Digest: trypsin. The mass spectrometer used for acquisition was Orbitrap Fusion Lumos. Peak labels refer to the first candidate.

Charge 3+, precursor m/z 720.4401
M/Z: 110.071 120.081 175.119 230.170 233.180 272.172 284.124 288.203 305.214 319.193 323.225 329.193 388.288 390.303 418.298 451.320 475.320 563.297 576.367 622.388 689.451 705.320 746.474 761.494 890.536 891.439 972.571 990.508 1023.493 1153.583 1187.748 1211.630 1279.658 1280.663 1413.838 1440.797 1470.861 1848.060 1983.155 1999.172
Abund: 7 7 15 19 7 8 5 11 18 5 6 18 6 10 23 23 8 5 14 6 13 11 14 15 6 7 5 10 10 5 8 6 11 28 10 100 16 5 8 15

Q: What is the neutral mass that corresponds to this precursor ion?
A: It is 2158.298 Da, since (m/z − 1.00728) × 3 gives that value.

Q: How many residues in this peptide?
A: A total of 15 residues.

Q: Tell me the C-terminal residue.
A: R = arginine.

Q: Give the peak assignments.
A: 175.119 y1, 284.124 int. GPE, 305.214 cleaved tag, 329.193 y3, 390.303 a1, 418.298 b1, 475.320 b2, 576.367 b3, 689.451 b4, 746.474 b5, 761.494 y4, 890.536 y5, 972.571 b7, 1187.748 y8, 1413.838 y10, 1470.861 y11

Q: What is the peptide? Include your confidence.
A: [TMTpro]-LGTIGPEALLEK[TMTpro]PGR
Confidence: 0.99

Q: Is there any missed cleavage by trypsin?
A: Zero missed sites.